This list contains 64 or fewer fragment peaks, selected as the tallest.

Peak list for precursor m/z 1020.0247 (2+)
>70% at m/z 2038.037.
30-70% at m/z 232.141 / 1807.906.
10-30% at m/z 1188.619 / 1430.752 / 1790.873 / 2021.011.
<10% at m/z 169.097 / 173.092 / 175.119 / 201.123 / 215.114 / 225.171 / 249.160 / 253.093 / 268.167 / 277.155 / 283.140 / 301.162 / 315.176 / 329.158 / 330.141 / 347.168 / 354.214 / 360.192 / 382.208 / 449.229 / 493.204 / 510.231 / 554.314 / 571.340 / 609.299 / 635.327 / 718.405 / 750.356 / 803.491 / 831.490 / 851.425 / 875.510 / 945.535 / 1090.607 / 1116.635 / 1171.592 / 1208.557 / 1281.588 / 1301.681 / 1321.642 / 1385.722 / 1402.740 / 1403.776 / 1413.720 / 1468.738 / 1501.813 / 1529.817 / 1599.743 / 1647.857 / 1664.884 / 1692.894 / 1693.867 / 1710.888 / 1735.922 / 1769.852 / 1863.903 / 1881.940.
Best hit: RLGIMFINQDLEVYN(+0.98)GR
How sure: 0.99
Close rivals: n/a
Modifications: deamidation on N15 | Monoisotopic mass: 2038.0306 Da | Explained intensity: 52% | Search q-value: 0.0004 | Stretches of unproven order: R1-L2, G3-I4, Q9-D10, L11-E12
Assignments: y(2)+ at 232.14, b(15)+ at 1807.91, b(10)+ at 1188.62, b(12)+ at 1430.75, b(15)-NH3+ at 1790.87, y(7)+ at 851.43, a(14)+ at 1664.88, y(3)+ at 347.17, b(10)-NH3+ at 1171.59, y(1)+ at 175.12, a(13)+ at 1501.81, b(7)+ at 831.49, y(13)+ at 1599.74, b(8)+ at 945.54, b(14)+ at 1692.89, b(13)+ at 1529.82, b(6)+ at 718.41, y(5)+ at 609.30, b(12)-NH3+ at 1413.72, y(3)-NH3+ at 330.14, y(4)-NH3+ at 493.20, y(3)-H2O+ at 329.16, y(10)+ at 1208.56, y(2)-NH3+ at 215.11, y(4)+ at 510.23, a(7)+ at 803.49, y(11)+ at 1321.64, y(15)+ at 1769.85, b(5)+ at 571.34, b(5)-NH3+ at 554.31

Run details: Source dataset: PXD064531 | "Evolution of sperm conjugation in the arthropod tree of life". Conditions of this sample: organism: Cuerna striata; material: spermatostyles (pooled from several males); extract: SDS-PAGE gel slice, in-gel tryptic digest; fraction: gel slice 3. Proteolytic enzyme: trypsin. Source instrument: Orbitrap Fusion Lumos.